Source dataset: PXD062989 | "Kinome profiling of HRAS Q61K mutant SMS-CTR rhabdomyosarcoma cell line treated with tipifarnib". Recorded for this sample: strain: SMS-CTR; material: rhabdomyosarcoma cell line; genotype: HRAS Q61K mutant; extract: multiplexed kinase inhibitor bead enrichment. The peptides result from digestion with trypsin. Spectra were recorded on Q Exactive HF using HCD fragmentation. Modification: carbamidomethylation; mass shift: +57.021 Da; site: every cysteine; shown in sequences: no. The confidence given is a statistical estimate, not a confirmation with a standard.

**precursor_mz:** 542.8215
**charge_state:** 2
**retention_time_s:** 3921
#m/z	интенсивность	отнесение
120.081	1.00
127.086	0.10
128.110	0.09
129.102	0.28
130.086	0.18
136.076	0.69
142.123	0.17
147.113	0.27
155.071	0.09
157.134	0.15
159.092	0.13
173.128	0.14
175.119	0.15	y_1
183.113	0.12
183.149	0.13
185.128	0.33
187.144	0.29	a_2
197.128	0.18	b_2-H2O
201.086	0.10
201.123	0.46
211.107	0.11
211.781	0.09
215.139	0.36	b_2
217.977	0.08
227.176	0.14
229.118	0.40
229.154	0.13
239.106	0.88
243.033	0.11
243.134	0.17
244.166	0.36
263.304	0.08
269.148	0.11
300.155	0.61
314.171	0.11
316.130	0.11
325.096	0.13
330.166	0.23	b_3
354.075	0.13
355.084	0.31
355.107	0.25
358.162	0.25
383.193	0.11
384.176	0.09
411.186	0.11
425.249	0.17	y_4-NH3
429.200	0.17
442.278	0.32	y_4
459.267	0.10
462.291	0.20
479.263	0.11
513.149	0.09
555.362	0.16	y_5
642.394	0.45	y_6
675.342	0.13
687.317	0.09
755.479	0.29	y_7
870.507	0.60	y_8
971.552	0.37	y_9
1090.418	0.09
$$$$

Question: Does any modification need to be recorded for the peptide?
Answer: None to report.

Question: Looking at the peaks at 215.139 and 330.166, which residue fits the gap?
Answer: The residue matching the gap of 115.027 is aspartate (D), residue mass 115.027.

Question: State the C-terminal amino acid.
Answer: That is arginine (R).

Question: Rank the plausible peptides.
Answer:
  ITDLSLPLGR, probability 0.99

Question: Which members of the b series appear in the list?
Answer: b2 and b3.

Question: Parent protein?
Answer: Mediator of RNA polymerase II transcription subunit 24 (MED24, O75448), residues 970 to 979.